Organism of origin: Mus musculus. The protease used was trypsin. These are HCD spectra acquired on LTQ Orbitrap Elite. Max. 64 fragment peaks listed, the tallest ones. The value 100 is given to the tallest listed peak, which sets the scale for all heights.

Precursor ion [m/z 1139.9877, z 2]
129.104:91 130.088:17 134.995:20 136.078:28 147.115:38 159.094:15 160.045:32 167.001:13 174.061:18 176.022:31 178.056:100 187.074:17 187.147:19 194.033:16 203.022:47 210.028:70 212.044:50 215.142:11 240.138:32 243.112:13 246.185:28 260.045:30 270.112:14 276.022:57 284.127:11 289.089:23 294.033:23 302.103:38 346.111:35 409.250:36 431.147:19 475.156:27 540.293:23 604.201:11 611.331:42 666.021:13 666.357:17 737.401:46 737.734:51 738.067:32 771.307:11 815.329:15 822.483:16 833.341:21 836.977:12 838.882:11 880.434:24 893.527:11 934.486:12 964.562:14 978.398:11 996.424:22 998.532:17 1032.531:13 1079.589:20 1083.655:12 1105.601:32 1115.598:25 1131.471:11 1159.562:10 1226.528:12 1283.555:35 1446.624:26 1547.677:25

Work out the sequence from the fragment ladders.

The precursor sits at m/z 1139.9877 with charge 2+, so the neutral mass is 2277.961 Da.

In the y series, reading runs from the C-terminus and begins at water plus a proton (19.018):
y1 147.115: +128.097 = K
y2 246.185: +99.070 = V
y3 409.250: +163.065 = Y
y4 540.293: +131.043 = M
y5 611.331: +71.038 = A
y ion 880.434: +269.103 = a gap, not read here
y ion 1226.528: +346.094 = a gap that may be C(+57.02) + W (this step gives no order)
y ion 1283.555: +57.027 = G
y ion 1446.624: +163.069 = Y
y ion 1547.677: +101.053 = T
Last y ion to MH+: 731.29 = a gap, not read here

b series | from N-terminus | start H+ (1.007):
b1 174.061: +173.054 = M with the terminal +42.01
b2 289.089: +115.028 = D
b3 346.111: +57.022 = G
b4 475.156: +129.045 = E
b5 604.201: +129.045 = E
b7 833.341: +229.140 = a gap that may be K + T (this step gives no order)

Between the cleavages of b 604.201 and y 1547.677, by the precursor mass: 128.10 = K

Combined: (ac)-MDGEEKTYG(346.094 Da)(269.103 Da)AMYVK. These steps give only the mass of each gap.

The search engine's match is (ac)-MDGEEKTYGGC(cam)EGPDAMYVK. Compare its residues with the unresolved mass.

- GC(cam)E: calculated 346.095, observed 346.094
- GPD: calculated 269.101, observed 269.103
The peptide's calculated mass is 2277.923 Da.

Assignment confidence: 0.90
Explained peaks:
147.115,y1
246.185,y2
409.250,y3
540.293,y4
611.331,y5
880.434,y8
1226.528,y11
1283.555,y12
1446.624,y13
1547.677,y14
174.061,b1
289.089,b2
346.111,b3
475.156,b4
604.201,b5
833.341,b7
129.104,y1-H2O
130.088,y1-NH3
815.329,b7-H2O
978.398,b8-H2O
1131.471,p-NH3^2
270.112,GPD internal
284.127,EGP internal
302.103,DGE internal
431.147,DGEE internal
136.078,imm Y